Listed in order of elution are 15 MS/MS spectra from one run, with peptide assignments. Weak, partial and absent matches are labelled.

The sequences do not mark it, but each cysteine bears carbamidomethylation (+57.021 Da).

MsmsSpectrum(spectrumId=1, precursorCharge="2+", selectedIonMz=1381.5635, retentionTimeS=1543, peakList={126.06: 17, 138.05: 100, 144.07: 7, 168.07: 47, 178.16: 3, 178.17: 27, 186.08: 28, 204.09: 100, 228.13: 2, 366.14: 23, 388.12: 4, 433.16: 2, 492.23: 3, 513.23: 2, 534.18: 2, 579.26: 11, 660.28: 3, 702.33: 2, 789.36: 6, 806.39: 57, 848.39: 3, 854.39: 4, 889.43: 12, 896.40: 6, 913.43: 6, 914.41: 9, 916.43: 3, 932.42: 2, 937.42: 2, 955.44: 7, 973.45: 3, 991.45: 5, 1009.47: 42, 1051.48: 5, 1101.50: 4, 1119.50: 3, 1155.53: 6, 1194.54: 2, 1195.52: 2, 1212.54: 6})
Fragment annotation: 138.05 -> HexNAc fragment oxonium; 144.07 -> HexNAc fragment oxonium; 168.07 -> HexNAc-2H2O oxonium; 186.08 -> HexNAc-H2O oxonium; 204.09 -> HexNAc oxonium; 228.13 -> b2; 366.14 -> HexHexNAc oxonium; 433.16 -> int(SSEE); 492.23 -> y4; 513.23 -> b5-H2O; 579.26 -> y5; 660.28 -> b6; 806.39 -> Y0; 1009.47 -> Y1; 1155.53 -> Y1+Fuc; 1212.54 -> Y2
Candidate sequences:
* NISSEEK, glycosylated (about 1956 Da of glycan, composition uncertain)	0.90

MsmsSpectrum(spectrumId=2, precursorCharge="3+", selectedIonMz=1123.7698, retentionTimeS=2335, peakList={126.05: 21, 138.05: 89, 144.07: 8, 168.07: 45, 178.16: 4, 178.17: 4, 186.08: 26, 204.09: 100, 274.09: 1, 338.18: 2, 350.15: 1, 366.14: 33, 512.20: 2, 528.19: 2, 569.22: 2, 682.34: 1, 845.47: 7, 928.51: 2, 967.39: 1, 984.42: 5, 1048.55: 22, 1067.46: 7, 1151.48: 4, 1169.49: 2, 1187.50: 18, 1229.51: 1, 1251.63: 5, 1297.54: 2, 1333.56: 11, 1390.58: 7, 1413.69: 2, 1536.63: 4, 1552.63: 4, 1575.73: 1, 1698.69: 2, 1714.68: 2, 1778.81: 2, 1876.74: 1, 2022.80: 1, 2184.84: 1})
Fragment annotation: none
Candidate sequences: not identified

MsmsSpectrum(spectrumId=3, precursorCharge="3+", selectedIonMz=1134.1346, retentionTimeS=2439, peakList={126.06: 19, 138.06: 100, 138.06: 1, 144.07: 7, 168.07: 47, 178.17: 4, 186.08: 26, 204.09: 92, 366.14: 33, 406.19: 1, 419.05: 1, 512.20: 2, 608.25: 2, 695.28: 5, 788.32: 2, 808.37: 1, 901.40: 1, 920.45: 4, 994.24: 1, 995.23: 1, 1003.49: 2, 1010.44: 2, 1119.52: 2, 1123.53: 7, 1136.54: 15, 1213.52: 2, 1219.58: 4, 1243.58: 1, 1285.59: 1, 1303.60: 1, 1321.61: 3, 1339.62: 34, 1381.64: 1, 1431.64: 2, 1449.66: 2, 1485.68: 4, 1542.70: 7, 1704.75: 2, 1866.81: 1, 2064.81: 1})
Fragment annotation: 138.06 -> HexNAc fragment oxonium; 144.07 -> HexNAc fragment oxonium; 168.07 -> HexNAc-2H2O oxonium; 186.08 -> HexNAc-H2O oxonium; 204.09 -> HexNAc oxonium; 366.14 -> HexHexNAc oxonium; 406.19 -> y4; 512.20 -> HexHexNAcFuc oxonium; 608.25 -> y6; 695.28 -> y7; 808.37 -> y8; 1136.54 -> Y0; 1339.62 -> Y1; 1485.68 -> Y1+Fuc; 1542.70 -> Y2; 1704.75 -> Y3; 1866.81 -> Y4
Candidate sequences:
* ITNISSDDSGK plus an N-glycan near 2264 Da; its composition is open	0.90

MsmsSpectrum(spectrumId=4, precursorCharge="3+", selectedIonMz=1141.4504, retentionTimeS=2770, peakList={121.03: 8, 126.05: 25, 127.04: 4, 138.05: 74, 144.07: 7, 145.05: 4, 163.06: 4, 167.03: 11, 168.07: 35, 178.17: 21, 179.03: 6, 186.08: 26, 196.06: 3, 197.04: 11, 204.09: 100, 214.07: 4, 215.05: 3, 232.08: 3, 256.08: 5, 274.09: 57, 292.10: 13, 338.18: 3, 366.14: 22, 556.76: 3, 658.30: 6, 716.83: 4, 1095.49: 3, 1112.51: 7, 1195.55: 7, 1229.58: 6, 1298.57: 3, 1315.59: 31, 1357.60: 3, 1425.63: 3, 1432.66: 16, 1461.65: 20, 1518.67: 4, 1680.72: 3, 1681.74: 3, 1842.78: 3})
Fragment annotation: none
Candidate sequences: unidentified

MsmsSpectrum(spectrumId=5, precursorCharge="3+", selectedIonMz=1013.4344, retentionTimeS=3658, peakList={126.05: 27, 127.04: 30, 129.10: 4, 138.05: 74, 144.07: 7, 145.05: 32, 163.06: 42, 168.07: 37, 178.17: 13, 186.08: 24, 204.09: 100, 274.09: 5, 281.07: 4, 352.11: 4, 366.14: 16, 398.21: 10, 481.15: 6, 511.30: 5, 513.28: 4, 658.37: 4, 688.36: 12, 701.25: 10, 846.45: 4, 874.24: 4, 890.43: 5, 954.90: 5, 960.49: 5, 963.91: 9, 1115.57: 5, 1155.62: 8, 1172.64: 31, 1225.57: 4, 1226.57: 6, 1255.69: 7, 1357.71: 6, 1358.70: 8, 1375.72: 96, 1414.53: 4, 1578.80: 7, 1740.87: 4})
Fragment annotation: 129.10 -> y1-H2O; 138.05 -> HexNAc fragment oxonium; 144.07 -> HexNAc fragment oxonium; 168.07 -> HexNAc-2H2O oxonium; 186.08 -> HexNAc-H2O oxonium; 204.09 -> HexNAc oxonium; 366.14 -> HexHexNAc oxonium; 398.21 -> y3; 511.30 -> y4; 658.37 -> y5; 688.36 -> Y1^2; 846.45 -> y7; 960.49 -> y8; 1172.64 -> Y0; 1375.72 -> Y1; 1578.80 -> Y2; 1740.87 -> Y3
Candidate sequences:
* LVN(+1864.63)STFLHNK picked at isotope +1	0.90
Mods: an N-glycan of composition HexNAc2Hex9 on N3 | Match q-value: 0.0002

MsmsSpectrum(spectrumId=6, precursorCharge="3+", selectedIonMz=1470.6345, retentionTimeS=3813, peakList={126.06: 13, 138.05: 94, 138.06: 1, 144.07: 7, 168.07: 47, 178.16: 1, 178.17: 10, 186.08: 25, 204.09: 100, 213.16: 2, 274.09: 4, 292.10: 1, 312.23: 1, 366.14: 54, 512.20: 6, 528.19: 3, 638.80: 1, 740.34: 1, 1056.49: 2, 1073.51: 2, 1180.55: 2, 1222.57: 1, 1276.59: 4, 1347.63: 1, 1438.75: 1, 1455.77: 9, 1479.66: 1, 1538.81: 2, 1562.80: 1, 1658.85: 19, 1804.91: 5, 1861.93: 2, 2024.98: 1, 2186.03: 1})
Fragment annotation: 138.05 -> HexNAc fragment oxonium; 144.07 -> HexNAc fragment oxonium; 168.07 -> HexNAc-2H2O oxonium; 186.08 -> HexNAc-H2O oxonium; 204.09 -> HexNAc oxonium; 213.16 -> b2; 312.23 -> b3; 366.14 -> HexHexNAc oxonium; 512.20 -> HexHexNAcFuc oxonium; 528.19 -> Hex2HexNAc oxonium; 1056.49 -> y10-NH3; 1073.51 -> y10; 1455.77 -> Y0; 1658.85 -> Y1; 1804.91 -> Y1+Fuc; 1861.93 -> Y2; 2186.03 -> Y4
Candidate sequences:
* VLVAPPSEEANTTK carrying about 2953 Da of N-glycan of unsettled composition, taking the precursor as the M+1 isotope peak	0.90

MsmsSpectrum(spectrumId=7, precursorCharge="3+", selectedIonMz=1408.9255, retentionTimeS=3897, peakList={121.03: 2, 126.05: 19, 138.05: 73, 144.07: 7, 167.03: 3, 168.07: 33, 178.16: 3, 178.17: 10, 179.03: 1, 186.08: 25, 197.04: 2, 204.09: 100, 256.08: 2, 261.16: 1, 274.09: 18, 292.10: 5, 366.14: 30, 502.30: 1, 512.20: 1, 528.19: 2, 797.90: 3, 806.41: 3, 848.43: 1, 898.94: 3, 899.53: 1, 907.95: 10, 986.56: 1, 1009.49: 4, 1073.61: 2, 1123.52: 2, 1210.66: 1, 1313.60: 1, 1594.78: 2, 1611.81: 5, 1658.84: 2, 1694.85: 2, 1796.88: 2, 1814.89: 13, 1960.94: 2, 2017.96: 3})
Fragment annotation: 138.05 -> HexNAc fragment oxonium; 144.07 -> HexNAc fragment oxonium; 168.07 -> HexNAc-2H2O oxonium; 186.08 -> HexNAc-H2O oxonium; 204.09 -> HexNAc oxonium; 261.16 -> y2; 274.09 -> NeuAc-H2O oxonium; 292.10 -> NeuAc oxonium; 366.14 -> HexHexNAc oxonium; 502.30 -> y4; 512.20 -> HexHexNAcFuc oxonium; 528.19 -> Hex2HexNAc oxonium; 806.41 -> Y0^2; 899.53 -> y9; 907.95 -> Y1^2; 986.56 -> y10; 1009.49 -> Y2^2; 1073.61 -> y11; 1210.66 -> y12; 1611.81 -> Y0; 1814.89 -> Y1; 1960.94 -> Y1+Fuc; 2017.96 -> Y2
Candidate sequences:
* EASNHSSGAGLVQINK carrying about 2612 Da of N-glycan of unsettled composition, taking the precursor as the M+1 isotope peak	0.90

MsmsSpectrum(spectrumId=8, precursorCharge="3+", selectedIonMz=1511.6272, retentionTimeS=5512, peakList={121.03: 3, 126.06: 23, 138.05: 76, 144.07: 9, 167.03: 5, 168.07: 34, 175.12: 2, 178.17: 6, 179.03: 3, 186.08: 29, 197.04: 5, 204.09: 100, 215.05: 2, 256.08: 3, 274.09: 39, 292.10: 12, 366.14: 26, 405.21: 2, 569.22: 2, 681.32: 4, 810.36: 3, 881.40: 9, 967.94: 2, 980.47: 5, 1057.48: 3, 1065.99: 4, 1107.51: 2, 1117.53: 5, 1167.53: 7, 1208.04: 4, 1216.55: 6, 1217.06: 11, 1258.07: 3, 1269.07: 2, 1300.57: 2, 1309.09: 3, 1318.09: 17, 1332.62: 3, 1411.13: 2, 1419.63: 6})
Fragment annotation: 138.05 -> HexNAc fragment oxonium; 144.07 -> HexNAc fragment oxonium; 168.07 -> HexNAc-2H2O oxonium; 175.12 -> y1; 186.08 -> HexNAc-H2O oxonium; 204.09 -> HexNAc oxonium; 274.09 -> NeuAc-H2O oxonium; 292.10 -> NeuAc oxonium; 366.14 -> HexHexNAc oxonium; 405.21 -> y3; 681.32 -> y5; 810.36 -> y6; 881.40 -> y7; 980.47 -> y8; 1057.48 -> y19-NH3^2; 1065.99 -> y19^2; 1117.53 -> y9; 1216.55 -> Y0^2; 1217.06 -> Y0^2 isotope; 1318.09 -> Y1^2; 1332.62 -> y11; 1419.63 -> Y2^2
Candidate sequences:
* SDVPNTSPNSTSQHVAEFETER, glycosylated (about 2101 Da of glycan, composition uncertain)	0.90

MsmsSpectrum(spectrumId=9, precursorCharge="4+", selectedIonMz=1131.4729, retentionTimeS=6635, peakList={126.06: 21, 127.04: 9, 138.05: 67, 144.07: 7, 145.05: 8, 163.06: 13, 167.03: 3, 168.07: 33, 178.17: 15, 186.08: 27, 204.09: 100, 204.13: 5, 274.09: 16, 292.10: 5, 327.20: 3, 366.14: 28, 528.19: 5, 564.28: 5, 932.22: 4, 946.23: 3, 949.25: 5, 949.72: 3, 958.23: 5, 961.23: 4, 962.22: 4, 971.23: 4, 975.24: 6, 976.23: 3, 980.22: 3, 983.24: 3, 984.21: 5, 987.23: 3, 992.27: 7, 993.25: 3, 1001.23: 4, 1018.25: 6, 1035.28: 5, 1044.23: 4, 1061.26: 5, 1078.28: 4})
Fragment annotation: none
Candidate sequences: no reliable match

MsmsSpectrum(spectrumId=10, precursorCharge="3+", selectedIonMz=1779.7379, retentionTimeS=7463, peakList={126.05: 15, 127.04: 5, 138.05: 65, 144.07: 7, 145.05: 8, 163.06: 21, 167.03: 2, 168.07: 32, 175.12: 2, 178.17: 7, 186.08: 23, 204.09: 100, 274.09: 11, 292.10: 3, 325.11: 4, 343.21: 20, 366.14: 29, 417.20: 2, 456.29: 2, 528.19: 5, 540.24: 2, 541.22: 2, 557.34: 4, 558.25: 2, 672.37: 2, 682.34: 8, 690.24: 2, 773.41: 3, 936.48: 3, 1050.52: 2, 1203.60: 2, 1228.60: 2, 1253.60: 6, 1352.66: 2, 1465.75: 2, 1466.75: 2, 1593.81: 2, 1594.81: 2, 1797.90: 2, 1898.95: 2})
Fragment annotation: none
Candidate sequences: not identified

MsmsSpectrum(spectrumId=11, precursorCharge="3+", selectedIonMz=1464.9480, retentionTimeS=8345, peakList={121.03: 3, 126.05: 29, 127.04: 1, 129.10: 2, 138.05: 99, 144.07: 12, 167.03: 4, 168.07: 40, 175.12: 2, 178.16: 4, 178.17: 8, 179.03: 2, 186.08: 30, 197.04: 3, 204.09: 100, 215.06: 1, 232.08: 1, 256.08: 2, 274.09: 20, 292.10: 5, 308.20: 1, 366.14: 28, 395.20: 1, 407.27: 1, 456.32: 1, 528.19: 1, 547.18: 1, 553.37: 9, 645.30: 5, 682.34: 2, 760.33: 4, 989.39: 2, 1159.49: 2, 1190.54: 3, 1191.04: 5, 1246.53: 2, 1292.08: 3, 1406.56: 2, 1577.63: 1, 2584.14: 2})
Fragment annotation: 138.05 -> HexNAc fragment oxonium; 144.07 -> HexNAc fragment oxonium; 168.07 -> HexNAc-2H2O oxonium; 175.12 -> y1; 186.08 -> HexNAc-H2O oxonium; 204.09 -> HexNAc oxonium; 366.14 -> HexHexNAc oxonium; 395.20 -> y3; 528.19 -> Hex2HexNAc oxonium; 645.30 -> y5; 760.33 -> y6; 989.39 -> y8; 1159.49 -> y10; 1190.54 -> Y0^2; 1191.04 -> Y0^2 isotope; 1246.53 -> y11; 1292.08 -> Y1^2; 1406.56 -> y12; 1577.63 -> y14
Candidate sequences:
* FKLDWLGNCSGLNDDSYGYR, glycosylated (about 2013 Da of glycan, composition uncertain)	0.90

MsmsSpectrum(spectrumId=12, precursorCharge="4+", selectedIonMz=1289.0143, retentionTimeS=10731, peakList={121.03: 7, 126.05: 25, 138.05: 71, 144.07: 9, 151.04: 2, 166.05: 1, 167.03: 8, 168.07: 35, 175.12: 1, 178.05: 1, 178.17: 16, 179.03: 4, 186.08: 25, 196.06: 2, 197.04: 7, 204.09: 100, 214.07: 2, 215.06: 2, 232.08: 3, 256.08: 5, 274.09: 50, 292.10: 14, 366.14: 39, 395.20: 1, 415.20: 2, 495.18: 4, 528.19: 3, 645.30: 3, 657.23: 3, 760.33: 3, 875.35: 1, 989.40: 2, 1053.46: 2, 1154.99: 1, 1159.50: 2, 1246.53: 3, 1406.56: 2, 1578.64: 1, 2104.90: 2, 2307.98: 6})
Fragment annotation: 138.05 -> HexNAc fragment oxonium; 144.07 -> HexNAc fragment oxonium; 168.07 -> HexNAc-2H2O oxonium; 175.12 -> y1; 186.08 -> HexNAc-H2O oxonium; 204.09 -> HexNAc oxonium; 274.09 -> NeuAc-H2O oxonium; 292.10 -> NeuAc oxonium; 366.14 -> HexHexNAc oxonium; 395.20 -> y3; 415.20 -> b3; 528.19 -> Hex2HexNAc oxonium; 645.30 -> y5; 657.23 -> HexHexNAcNeuAc oxonium; 760.33 -> y6; 875.35 -> y7; 989.40 -> y8; 1159.50 -> y10; 1246.53 -> y11; 1406.56 -> y12; 2104.90 -> Y0; 2307.98 -> Y1
Candidate sequences:
* LDWLGNCSGLNDDSYGYR carrying about 3048 Da of N-glycan of unsettled composition	0.90

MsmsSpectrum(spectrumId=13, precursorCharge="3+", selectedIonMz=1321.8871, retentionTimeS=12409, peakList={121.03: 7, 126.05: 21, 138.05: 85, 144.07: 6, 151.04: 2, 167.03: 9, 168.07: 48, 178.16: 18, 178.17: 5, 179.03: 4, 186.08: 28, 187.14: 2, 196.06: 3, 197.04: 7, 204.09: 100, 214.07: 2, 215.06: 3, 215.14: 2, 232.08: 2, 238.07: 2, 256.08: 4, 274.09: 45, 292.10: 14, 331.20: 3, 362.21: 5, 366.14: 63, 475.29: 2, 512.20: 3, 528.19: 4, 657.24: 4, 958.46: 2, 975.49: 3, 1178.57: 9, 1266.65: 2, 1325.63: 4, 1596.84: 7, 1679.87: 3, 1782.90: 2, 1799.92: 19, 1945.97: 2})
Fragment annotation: 138.05 -> HexNAc fragment oxonium; 144.07 -> HexNAc fragment oxonium; 168.07 -> HexNAc-2H2O oxonium; 186.08 -> HexNAc-H2O oxonium; 187.14 -> a2; 204.09 -> HexNAc oxonium; 215.14 -> b2; 274.09 -> NeuAc-H2O oxonium; 292.10 -> NeuAc oxonium; 331.20 -> y3; 362.21 -> b3; 366.14 -> HexHexNAc oxonium; 475.29 -> b4; 528.19 -> Hex2HexNAc oxonium; 657.24 -> HexHexNAcNeuAc oxonium; 958.46 -> y9-NH3; 975.49 -> y9; 1266.65 -> b11; 1596.84 -> Y0; 1799.92 -> Y1
Candidate sequences:
* TLFLFPNQTGFPSK carrying about 2367 Da of N-glycan of unsettled composition	0.90

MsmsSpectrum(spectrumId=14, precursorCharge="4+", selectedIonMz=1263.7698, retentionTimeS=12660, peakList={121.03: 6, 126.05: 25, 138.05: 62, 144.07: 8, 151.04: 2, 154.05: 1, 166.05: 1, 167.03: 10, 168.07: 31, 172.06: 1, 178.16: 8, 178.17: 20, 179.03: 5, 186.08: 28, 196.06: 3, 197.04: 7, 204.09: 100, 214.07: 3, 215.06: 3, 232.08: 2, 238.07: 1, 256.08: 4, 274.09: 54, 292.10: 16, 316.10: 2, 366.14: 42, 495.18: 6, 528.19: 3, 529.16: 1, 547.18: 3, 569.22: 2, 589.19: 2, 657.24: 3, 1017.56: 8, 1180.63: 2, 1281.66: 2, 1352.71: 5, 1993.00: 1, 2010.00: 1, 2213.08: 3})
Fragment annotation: 138.05 -> HexNAc fragment oxonium; 144.07 -> HexNAc fragment oxonium; 168.07 -> HexNAc-2H2O oxonium; 186.08 -> HexNAc-H2O oxonium; 204.09 -> HexNAc oxonium; 274.09 -> NeuAc-H2O oxonium; 292.10 -> NeuAc oxonium; 366.14 -> HexHexNAc oxonium; 528.19 -> Hex2HexNAc oxonium; 657.24 -> HexHexNAcNeuAc oxonium; 1017.56 -> y9; 1180.63 -> y10; 1281.66 -> y11; 1352.71 -> y12; 2010.00 -> Y0; 2213.08 -> Y1
Candidate sequences:
* EEN(+3040.07)ATIATYPEFGVLDLK picked at isotope +2	0.90
Mods: an N-glycan of composition HexNAc5Hex8Fuc1NeuAc2 on N3 | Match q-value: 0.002

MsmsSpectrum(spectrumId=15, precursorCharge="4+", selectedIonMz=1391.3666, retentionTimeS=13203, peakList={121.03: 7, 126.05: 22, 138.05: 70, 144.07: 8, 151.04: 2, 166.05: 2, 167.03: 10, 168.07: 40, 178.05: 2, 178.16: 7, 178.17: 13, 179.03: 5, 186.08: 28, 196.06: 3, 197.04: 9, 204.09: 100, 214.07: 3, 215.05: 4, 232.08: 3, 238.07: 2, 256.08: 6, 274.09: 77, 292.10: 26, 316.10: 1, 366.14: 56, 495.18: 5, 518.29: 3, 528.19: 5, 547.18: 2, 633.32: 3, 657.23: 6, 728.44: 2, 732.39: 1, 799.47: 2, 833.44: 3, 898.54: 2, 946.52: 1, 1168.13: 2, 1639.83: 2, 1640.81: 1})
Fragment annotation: none
Candidate sequences: no confident match

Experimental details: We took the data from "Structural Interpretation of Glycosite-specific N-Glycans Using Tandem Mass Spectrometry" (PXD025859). Recorded for this sample: organism: Mus musculus; material: brain; treatment: untreated; extract: C18 desalting, MAX then HILIC glycopeptide enrichment. The enzyme used for digestion was trypsin. Spectra were acquired by HCD fragmentation; the instrument was Orbitrap Fusion Lumos.